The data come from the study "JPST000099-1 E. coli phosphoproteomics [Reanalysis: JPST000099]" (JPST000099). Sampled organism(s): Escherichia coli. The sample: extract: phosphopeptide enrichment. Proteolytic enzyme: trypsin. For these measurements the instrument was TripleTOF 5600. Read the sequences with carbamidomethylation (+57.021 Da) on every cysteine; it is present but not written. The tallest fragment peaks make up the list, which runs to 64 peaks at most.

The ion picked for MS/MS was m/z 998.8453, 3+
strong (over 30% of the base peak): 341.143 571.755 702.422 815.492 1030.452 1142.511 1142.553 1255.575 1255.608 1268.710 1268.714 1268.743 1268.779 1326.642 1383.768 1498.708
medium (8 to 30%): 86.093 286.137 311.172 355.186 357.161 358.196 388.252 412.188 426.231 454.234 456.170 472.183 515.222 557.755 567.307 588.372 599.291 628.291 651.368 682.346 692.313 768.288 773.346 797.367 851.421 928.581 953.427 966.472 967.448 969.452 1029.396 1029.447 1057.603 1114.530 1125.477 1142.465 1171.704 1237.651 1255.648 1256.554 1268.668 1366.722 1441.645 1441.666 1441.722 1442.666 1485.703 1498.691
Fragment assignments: 341.143 -> internal-PNE | 388.252 -> y4 | 456.170 -> internal-DPNE | 515.222 -> b7^2+ | 571.755 -> b8^2+ | 588.372 -> y6 | 628.291 -> b9^2+ | 702.422 -> y7 | 797.367 -> b13-18^2+ | 815.492 -> y8 | 928.581 -> y9 | 969.452 -> b16^2+ | 1125.477 -> b8-17 | 1142.511 -> b8 | 1255.575 -> b9 | 1268.714 -> y12 | 1326.642 -> b10 | 1366.722 -> y13-17 | 1383.768 -> y13 | 1441.645 -> b11 | 1498.691 -> b12
Likeliest peptide: LQQY[Phospho]REMLIADGIDPNELLNSLAAVK
Certainty: 99%
Modified residues: phosphorylation on Y4 | Elemental formula: C128H213N34O44PS | Calculated monoisotopic mass: 2993.4933 Da | Mass error: +6.9 ppm | Intensity explained: 42% | Protein's organism: Escherichia coli | Measured neutral mass: 2993.514 Da